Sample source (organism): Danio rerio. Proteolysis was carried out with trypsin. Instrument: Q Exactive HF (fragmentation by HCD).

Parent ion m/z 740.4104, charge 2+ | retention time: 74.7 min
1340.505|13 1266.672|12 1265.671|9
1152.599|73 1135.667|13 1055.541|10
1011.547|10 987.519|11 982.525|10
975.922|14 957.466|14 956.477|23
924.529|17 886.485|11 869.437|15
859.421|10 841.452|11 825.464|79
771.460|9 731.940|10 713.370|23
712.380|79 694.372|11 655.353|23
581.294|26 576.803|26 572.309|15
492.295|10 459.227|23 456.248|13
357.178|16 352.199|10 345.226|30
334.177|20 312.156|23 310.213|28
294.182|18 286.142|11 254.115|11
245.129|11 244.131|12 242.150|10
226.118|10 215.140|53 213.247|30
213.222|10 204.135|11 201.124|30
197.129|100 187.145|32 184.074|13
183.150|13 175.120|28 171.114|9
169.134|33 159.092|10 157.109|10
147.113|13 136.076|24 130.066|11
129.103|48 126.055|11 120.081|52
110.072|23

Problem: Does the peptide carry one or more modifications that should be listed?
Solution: The answer is no.

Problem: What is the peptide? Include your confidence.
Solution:
#1 ITLPVDFITADKF: 99%

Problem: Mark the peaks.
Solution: imm. F 120.08 | a2 187.15 | b2-18 197.13 | b2 215.14 | y2 294.18 | b3-18 310.21 | internal PVD 312.16 | internal PVDF 459.23 | internal PVDFI 572.31 | y10^2+ 576.80 | y5 581.29 | y6 694.37 | y7 841.45 | y8 956.48 | y9 1055.54 | y10 1152.60 | y11 1265.67 | y11 isotope 1266.67